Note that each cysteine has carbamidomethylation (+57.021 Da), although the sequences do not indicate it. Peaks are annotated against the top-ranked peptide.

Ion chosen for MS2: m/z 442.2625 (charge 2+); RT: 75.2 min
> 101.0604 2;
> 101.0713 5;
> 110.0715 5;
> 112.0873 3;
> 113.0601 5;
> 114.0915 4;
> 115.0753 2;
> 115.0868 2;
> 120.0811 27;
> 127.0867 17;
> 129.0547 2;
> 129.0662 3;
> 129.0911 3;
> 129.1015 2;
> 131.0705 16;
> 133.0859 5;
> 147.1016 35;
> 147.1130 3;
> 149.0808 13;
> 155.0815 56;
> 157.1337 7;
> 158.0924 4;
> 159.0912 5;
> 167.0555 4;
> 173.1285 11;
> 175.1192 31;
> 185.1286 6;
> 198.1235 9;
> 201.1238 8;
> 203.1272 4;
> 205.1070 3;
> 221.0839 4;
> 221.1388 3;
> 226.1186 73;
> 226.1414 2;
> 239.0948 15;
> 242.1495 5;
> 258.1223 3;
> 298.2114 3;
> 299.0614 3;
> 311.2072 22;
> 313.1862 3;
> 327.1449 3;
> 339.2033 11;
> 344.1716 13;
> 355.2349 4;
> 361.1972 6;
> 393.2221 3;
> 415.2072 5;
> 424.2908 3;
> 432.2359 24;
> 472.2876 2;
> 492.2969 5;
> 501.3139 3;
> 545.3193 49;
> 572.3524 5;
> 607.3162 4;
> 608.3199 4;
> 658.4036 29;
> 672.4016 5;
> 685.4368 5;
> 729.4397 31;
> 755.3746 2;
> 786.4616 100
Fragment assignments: 175.1192 (y1+), 361.1972 (y2+), 432.2359 (y3+), 545.3193 (y4+), 658.4036 (y5+), 729.4397 (y6+), 786.4616 (y7+), 155.0815 (b2+), 226.1186 (b3+), 339.2033 (b4+), 158.0924 (y1-NH3+), 344.1716 (y2-NH3+), 415.2072 (y3-NH3+), 127.0867 (a2+), 198.1235 (a3+), 311.2072 (a4+), 101.0713 (internal-GA-CO), 129.0662 (internal-GA), 157.1337 (internal-AI-CO), 185.1286 (internal-AI), 242.1495 (internal-GAI), 258.1223 (internal-AW), 298.2114 (internal-AIL), 355.2349 (internal-GAIL), 112.0873 (immonium R-NH3), 159.0912 (immonium W)
Proposed peptide: PGAILAWR (prob. 90%)
Monoisotopic mass: 882.5076 Da
Precursor mass error: +3.3 ppm
Explained intensity: 69%

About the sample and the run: The sample was prepared from Chlamydomonas reinhardtii. Cilia isolated by pH shock deciliation and sucrose gradient; RIPA lysis, acetone precipitation, reduction/alkylation, trypsin digestion in SDC; nano-LC C18 (EASY-nLC1200) on Q Exactive HF-X, DDA top 20 HCD; label-free quantification. Proteolysis: trypsin. For these spectra the fragmentation method was HCD.